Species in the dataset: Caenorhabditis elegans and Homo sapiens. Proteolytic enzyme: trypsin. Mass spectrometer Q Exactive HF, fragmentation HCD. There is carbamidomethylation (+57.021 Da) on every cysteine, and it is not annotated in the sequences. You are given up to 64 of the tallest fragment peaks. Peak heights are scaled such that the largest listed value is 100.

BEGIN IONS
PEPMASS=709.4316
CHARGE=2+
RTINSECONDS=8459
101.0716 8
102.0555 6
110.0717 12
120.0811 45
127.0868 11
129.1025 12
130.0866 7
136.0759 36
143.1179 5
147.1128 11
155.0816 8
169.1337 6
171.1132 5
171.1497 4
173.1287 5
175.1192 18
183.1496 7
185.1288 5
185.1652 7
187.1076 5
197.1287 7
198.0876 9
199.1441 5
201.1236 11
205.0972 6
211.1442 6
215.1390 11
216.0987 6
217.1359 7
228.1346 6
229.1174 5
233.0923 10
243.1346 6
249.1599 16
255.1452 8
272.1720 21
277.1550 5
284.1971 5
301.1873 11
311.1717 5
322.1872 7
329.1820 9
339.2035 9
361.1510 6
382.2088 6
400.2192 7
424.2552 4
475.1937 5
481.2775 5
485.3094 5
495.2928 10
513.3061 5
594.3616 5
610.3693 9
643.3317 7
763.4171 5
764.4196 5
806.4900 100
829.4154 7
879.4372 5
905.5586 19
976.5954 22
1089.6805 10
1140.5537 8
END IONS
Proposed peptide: GTGLLAVPVPIQPR, 0.99
Formula: C65H112N18O17 | Monoisotopic mass: 1416.8453 Da | Mass error: +2.4 ppm | Share of listed intensity explained: 42% | Backbone bonds with an ion: 8 of 13
Assignments:
ion	m/z
Q immonium	101.0716
y1	175.1192
b3-H2O	198.0876
b3	216.0987
y2-NH3	255.1452
y2	272.1720
internal-GLL	284.1971
a4	301.1873
b4-H2O	311.1717
b4	329.1820
internal-PIQ	339.2035
b5-H2O	424.2552
a6	485.3094
b6-H2O	495.2928
b6	513.3061
b7-H2O	594.3616
y5	610.3693
y7	806.4900
y9	976.5954
y10	1089.6805